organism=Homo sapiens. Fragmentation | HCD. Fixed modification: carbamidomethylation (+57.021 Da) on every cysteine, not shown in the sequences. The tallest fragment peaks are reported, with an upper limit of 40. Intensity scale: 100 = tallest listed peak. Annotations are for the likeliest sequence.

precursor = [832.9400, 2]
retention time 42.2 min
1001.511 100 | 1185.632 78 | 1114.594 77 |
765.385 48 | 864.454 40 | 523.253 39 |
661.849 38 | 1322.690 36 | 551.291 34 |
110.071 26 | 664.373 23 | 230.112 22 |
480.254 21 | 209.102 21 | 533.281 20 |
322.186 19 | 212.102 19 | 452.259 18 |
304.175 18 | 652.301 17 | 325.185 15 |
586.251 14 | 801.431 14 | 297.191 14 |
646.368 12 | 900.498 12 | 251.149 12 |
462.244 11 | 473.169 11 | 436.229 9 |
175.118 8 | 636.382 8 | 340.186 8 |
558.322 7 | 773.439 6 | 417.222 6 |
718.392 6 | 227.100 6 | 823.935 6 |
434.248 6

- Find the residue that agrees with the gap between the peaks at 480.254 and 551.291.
  For a gap of 71.037, the match is alanine (A), with residue mass 71.037.

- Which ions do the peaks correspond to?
  1001.511 is y9, 1185.632 is y11, 1114.594 is y10, 765.385 is y7, 864.454 is y8, 661.849 is y12²⁺, 1322.690 is y12, 551.291 is b6, 110.071 is immonium H, 664.373 is b7, 230.112 is b3, 480.254 is b5, 209.102 is int HA, 533.281 is b6-H2O, 322.186 is y2, 212.102 is b3-H2O, 452.259 is a5, 304.175 is y2-H2O, 652.301 is y6, 325.185 is b4-H2O, 801.431 is b8, 646.368 is b7-H2O, 900.498 is b9, 251.149 is int IH, 462.244 is b5-H2O, 436.229 is y4, 175.118 is y1, 636.382 is a7, 773.439 is a8, 718.392 is y13²⁺, 823.935 is precursor-H2O²⁺

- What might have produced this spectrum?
  GATIHALHVLESGGFR, probability 0.99

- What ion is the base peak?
  It is y9 at m/z 1001.511: the last 9 residues (HVLESGGFR), charge 1+.

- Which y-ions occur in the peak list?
  y1, y2, y4, y6, y7, y8, y9, y10, y11, y12 and y13.

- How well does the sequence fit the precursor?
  -8.4 ppm, based on a calculated m/z of 832.9470.